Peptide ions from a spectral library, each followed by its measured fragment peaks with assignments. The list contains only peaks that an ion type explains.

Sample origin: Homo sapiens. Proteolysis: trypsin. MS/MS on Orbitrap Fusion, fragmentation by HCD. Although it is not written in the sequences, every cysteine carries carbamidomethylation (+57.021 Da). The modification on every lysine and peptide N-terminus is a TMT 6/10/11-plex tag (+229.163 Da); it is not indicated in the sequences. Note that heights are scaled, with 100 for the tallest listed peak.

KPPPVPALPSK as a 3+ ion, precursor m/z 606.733
1037.66	4 "y8"
977.66	26 "b5"
949.66	6 "a5"
841.54	53 "y6"
744.48	10 "y5"
673.45	13 "y4"
629.92	12 "b8(2+)"
616.38	6 "y10(2+)"
587.43	49 "b1"
573.38	33 "b7(2+)"
567.86	5 "y9(2+)"
560.36	100 "y3"
559.43	5 "a1"
489.33	52 "b5(2+)"
463.31	11 "y2"
439.80	4 "b4(2+)"
421.27	7 "y6(2+)"
391.27	5 "b3(2+)"
391.23	11 "internal-PPPV"
376.28	22 "y1"
342.74	8 "b2(2+)"
337.23	5 "y4(2+)"
294.22	5 "b1(2+)"
282.18	10 "internal-PAL"
280.68	17 "y3(2+)"
230.17	22 "intact tag"
169.10	21 "internal-PA"
Conf.: high